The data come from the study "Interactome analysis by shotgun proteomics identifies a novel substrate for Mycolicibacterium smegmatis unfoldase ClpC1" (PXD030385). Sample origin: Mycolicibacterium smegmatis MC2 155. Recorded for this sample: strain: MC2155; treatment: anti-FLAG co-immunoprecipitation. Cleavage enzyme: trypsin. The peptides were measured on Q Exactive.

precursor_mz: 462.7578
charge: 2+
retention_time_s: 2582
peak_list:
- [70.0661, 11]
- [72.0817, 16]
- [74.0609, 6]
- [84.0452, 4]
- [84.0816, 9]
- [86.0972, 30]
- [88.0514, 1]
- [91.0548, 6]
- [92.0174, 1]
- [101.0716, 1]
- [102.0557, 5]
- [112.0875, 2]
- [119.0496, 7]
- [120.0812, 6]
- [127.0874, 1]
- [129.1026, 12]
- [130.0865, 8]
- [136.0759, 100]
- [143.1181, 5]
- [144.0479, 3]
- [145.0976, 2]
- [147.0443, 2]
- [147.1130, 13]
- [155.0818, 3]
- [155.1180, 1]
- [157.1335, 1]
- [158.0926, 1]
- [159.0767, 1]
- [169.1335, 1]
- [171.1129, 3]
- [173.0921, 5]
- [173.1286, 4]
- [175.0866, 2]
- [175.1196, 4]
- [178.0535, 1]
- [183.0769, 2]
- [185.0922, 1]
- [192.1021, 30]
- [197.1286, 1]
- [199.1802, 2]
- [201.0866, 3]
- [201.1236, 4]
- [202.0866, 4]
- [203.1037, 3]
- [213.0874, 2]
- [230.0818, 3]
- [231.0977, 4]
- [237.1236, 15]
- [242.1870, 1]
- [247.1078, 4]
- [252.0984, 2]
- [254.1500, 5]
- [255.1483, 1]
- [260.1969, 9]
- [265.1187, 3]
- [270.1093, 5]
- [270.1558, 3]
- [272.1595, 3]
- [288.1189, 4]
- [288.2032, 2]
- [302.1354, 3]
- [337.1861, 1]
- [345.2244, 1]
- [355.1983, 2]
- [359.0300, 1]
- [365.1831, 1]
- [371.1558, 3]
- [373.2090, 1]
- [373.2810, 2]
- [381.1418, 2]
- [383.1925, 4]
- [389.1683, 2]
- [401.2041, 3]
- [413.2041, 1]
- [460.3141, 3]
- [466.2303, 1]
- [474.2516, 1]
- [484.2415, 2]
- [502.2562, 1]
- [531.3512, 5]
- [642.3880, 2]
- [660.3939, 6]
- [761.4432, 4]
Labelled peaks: 147.1130: y1, 260.1969: y2, 373.2810: y3, 460.3141: y4, 531.3512: y5, 660.3939: y6, 761.4432: y7, 265.1187: b2, 129.1026: y1-H2O, 130.0865: y1-NH3, 242.1870: y2-H2O, 642.3880: y6-H2O, 247.1078: b2-H2O, 237.1236: a2, 159.0767: internal AS, 173.0921: internal EA-CO, 173.1286: internal SL-CO, 183.0769: internal EA-H2O, 201.0866: internal EA, 201.1236: internal SL, 203.1037: internal TE-CO, 213.0874: internal TE-H2O, 231.0977: internal TE, 254.1500: internal ASL-H2O, 270.1093: internal EAS-H2O, 272.1595: internal ASL, 288.1189: internal EAS, 302.1354: internal TEA, 389.1683: internal TEAS, 401.2041: internal EASL, 74.0609: imm. T, 84.0452: imm. E-H2O, 84.0816: imm. K-NH3, 86.0972: imm. L/I, 102.0557: imm. E, 136.0759: imm. Y
Candidate: YTEASLIK
Estimated probability: 99%
Modified residues: none | Molecular formula: C42H69N9O14 | Theoretical neutral mass: 923.4964 Da | Explained intensity: 65% | Bonds covered: 7 of 7 | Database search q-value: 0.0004 | Measured neutral mass: 923.501 Da | Order taken from the database: none